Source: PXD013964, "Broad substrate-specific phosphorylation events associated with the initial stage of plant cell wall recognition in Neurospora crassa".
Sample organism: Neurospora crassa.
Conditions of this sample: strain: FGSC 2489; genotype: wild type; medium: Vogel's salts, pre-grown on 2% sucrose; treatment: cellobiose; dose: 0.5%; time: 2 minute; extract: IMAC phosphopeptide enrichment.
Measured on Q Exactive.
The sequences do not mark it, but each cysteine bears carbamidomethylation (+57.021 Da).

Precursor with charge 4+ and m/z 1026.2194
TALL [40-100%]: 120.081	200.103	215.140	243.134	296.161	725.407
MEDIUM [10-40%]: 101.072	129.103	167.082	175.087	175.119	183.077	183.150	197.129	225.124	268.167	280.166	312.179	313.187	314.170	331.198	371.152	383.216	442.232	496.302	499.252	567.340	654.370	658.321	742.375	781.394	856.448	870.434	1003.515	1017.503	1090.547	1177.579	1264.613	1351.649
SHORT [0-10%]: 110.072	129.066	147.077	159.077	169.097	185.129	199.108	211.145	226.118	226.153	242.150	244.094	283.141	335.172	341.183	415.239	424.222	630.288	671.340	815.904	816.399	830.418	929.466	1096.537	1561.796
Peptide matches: not identified
Observed mass: 4100.848 Da